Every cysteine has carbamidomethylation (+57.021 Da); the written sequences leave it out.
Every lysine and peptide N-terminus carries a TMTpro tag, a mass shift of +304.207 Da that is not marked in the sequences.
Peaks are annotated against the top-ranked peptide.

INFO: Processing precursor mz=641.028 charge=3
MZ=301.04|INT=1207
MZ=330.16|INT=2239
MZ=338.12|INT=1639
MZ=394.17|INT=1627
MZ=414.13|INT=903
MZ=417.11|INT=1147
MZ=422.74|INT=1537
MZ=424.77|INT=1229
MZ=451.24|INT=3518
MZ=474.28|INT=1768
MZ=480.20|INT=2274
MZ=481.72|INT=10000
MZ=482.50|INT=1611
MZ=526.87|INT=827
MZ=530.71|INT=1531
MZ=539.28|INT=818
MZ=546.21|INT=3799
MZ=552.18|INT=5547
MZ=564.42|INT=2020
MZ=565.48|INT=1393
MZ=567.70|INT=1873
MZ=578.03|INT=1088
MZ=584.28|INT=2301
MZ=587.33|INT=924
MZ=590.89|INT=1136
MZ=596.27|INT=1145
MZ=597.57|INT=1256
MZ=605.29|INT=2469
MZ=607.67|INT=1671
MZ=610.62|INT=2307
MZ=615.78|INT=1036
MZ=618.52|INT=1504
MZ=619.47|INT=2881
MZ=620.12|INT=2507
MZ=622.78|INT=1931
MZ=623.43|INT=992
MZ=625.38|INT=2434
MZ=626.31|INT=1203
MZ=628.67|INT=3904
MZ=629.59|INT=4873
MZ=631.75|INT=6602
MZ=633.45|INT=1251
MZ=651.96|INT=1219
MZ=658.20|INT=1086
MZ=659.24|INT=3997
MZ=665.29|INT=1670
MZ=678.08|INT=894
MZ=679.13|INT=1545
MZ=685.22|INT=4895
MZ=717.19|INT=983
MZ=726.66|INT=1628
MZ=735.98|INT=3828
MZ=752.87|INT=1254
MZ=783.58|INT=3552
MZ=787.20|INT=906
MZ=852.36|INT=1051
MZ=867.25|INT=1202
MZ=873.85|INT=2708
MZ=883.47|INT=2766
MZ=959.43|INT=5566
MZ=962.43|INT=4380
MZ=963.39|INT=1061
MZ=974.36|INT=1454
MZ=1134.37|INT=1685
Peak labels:
- y2+, 338.12
- y3+, 451.24
- b7++, 480.20
- y8++, 481.72
- y9++, 539.28
- b3+, 546.21
- y4+, 552.18
- y10++, 567.70
- b9-H2O++, 584.28
- b10++, 628.67
- y11++, 631.75
- b4+, 659.24
- y5+, 665.29
- b11++, 685.22
- b12++, 735.98
- b13-H2O++, 783.58
- b14++, 873.85
- b7+, 959.43
- y8+, 962.43
- y8+ 13C, 963.39
- y10+, 1134.37
Peptide call: LGALQGDPEALTLYR [almost certain]
Formula: C80[13C]7H142N20[15N]2O26; Backbone bonds with an ion: 10 of 14; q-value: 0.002; From protein: Vacuolar protein sorting-associated protein 18 homolog (VPS18, Q9P253); Residues: 503-517; Precursor neutral mass: 1920.062 Da; Stretches of unproven order: L1-A3, P8-A10

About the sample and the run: The sample was prepared from Homo sapiens. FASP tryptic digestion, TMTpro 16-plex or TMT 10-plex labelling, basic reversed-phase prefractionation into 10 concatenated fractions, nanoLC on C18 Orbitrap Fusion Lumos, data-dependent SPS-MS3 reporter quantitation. The sample was digested using trypsin. For these measurements the instrument was Orbitrap Fusion Lumos and fragmentation was done by CID. Expect fragment mass errors of up to 0.5 m/z.